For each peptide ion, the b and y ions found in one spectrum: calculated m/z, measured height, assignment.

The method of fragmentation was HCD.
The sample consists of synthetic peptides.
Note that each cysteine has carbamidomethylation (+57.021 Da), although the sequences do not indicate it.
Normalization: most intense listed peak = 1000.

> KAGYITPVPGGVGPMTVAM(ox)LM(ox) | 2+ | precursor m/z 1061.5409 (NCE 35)
166.053,410 (y1); 200.139,20 (b2); 257.161,30 (b3); 279.137,1000 (y2); 420.224,80 (b4); 426.173,270 (y3);
497.210,230 (y4); 533.308,210 (b5); 596.278,130 (y5); 599.335,50 (b13 2+); 634.356,350 (b6); 647.861,40 (b14 2+);
697.326,110 (y6); 713.382,100 (b15 2+); 731.409,60 (b7); 763.905,70 (b16 2+); 813.440,60 (b17 2+); 830.477,570 (b8);
848.958,40 (b18 2+); 922.476,20 (b19 2+); 925.419,40 (y8); 927.530,10 (b9); 982.441,50 (y9); 984.551,30 (b10);
1041.573,50 (b11); 1140.641,160 (b12); 1197.663,100 (b13); 1292.605,80 (y13); 1425.756,10 (b15)

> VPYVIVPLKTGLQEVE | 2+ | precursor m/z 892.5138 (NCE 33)
148.060,60 (y1); 197.128,260 (b2); 247.129,60 (y2); 360.192,1000 (b3); 459.260,440 (b4); 504.230,10 (y4);
572.344,470 (b5); 671.413,130 (b6); 769.453,10 (b14 2+); 775.383,30 (y7); 903.478,50 (y8); 1016.562,10 (y9);
1113.615,430 (y10); 1212.683,140 (y11); 1325.767,90 (y12); 1424.836,40 (y13); 1587.899,30 (y14)

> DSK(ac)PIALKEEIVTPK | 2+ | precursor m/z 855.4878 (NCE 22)
147.113,150 (y1); 244.166,880 (y2); 345.213,430 (y3); 373.172,490 (b3); 444.282,70 (y4); 557.366,60 (y5);
633.851,40 (b11 2+); 654.346,70 (b6); 669.406,1000 (y12 2+); 686.408,50 (y6); 754.458,350 (y13 2+); 767.430,210 (b7);
797.974,620 (y14 2+); 815.451,140 (y7); 943.546,190 (y8); 1056.630,180 (y9); 1127.667,180 (y10); 1153.610,60 (b10);
1266.694,60 (b11); 1337.804,730 (y12); 1365.762,150 (b12); 1466.810,320 (b13)

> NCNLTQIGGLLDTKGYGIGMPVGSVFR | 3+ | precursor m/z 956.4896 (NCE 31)
175.119,140 (y1); 275.081,1000 (b2); 322.187,50 (y2); 381.219,80 (y7 2+); 389.124,630 (b3); 421.256,20 (y3);
502.208,410 (b4); 508.288,40 (y4); 565.309,200 (y5); 603.255,140 (b5); 664.378,40 (y6); 731.314,110 (b6);
734.392,130 (y14 2+); 761.430,1000 (y7); 784.916,280 (y15 2+); 842.430,130 (y16 2+); 844.398,130 (b7); 892.471,160 (y8);
898.972,180 (y17 2+); 901.420,20 (b8); 949.492,860 (y9); 955.514,50 (y18 2+); 984.025,120 (y19 2+); 1012.535,920 (y20 2+);
1062.576,130 (y10); 1069.077,440 (y21 2+); 1071.525,40 (b10); 1119.598,540 (y11); 1133.107,190 (y22 2+); 1183.630,560 (y23 2+);
1184.609,540 (b11); 1240.172,130 (y24 2+); 1282.661,160 (y12); 1297.194,190 (y25 2+); 1339.683,590 (y13); 1467.778,100 (y14);
1568.825,100 (y15); 1683.852,60 (y16)

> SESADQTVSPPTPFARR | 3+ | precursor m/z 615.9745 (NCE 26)
217.082,260 (b2); 304.114,50 (b3); 471.269,100 (y8 2+); 490.178,20 (b5); 514.785,190 (y9 2+); 564.320,160 (y10 2+);
614.844,240 (y11 2+); 618.237,10 (b6); 678.873,200 (y12 2+); 736.386,300 (y13 2+); 771.905,220 (y14 2+); 815.421,1000 (y15 2+);
879.942,20 (y16 2+)

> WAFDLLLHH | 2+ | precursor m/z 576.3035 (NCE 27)
156.077,400 (y1); 258.124,700 (b2); 293.136,220 (y2); 405.192,50 (b3); 406.220,170 (y3); 447.745,160 (y7 2+);
519.304,210 (y4); 520.219,70 (b4); 632.388,170 (y5); 747.415,290 (y6); 894.483,1000 (y7); 965.520,370 (y8)

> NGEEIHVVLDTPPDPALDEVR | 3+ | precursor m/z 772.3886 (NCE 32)
172.072,40 (b2); 175.119,50 (y1); 274.187,150 (y2); 301.114,40 (b3); 390.188,20 (b7 2+); 400.219,170 (y7 2+);
403.230,100 (y3); 430.157,50 (b4); 439.722,10 (b8 2+); 457.733,20 (y8 2+); 506.259,80 (y9 2+); 518.257,60 (y4);
543.241,20 (b5); 554.785,1000 (y10 2+); 604.301,20 (b11 2+); 631.341,80 (y5); 680.300,180 (b6); 702.378,70 (y6);
779.368,290 (b7); 799.431,930 (y7); 878.437,250 (b8); 914.458,100 (y8); 991.521,100 (b9); 1011.511,550 (y9);
1106.548,150 (b10); 1108.563,220 (y10); 1207.595,100 (b11); 1209.611,20 (y11); 1324.638,20 (y12)

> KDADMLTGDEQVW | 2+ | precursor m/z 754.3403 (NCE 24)
205.097,1000 (y1); 244.129,20 (b2); 304.166,530 (y2); 315.166,30 (b3); 430.193,60 (b4); 432.224,40 (y3);
474.211,30 (b9 2+); 538.732,190 (b10 2+); 561.234,170 (b5); 602.761,590 (b11 2+); 652.295,540 (b12 2+); 674.318,450 (b6);
733.315,50 (y6); 775.365,300 (b7); 832.387,50 (b8); 834.363,120 (y7); 947.414,180 (b9); 1076.456,160 (b10);
1204.515,730 (b11); 1303.583,620 (b12)

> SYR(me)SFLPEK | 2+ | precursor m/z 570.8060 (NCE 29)
147.113,370 (y1); 276.155,50 (y2); 373.208,650 (y3); 384.706,30 (b6 2+); 433.232,110 (b7 2+); 486.292,50 (y4);
497.753,30 (b8 2+); 508.251,10 (b4); 655.320,100 (b5); 720.393,20 (y6); 768.404,1000 (b6); 865.457,20 (b7);
994.499,560 (b8)